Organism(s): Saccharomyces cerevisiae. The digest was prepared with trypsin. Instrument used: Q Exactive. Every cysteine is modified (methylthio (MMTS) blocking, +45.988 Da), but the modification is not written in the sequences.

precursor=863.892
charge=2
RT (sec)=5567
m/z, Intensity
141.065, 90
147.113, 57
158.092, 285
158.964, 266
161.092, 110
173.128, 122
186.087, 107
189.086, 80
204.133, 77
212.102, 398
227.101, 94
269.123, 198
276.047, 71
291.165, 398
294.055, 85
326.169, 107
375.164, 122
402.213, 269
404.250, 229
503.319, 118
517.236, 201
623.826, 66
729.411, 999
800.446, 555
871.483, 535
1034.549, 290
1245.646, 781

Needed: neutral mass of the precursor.
1725.769 Da; that is (m/z − 1.00728) times 2.

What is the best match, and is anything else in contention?
TSCGSPNYAAPEVISGK
ID confidence: near certain

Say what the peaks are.
147.11,y1
161.09,a2
189.09,b2
204.13,y2
212.10,PN internal
227.10,PE internal
276.05,SCG-H2O internal
291.17,y3
294.06,SCG internal
326.17,PEV internal
375.16,PNY internal
404.25,y4
503.32,y5
517.24,PNYAA internal
729.41,y7
800.45,y8
871.48,y9
1034.55,y10
1245.65,y12

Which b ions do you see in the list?
b2.

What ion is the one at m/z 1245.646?
What appears at m/z 1245.646 is y12, namely the last 12 residues (PNYAAPEVISGK), charge 1+.

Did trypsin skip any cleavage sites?
None present.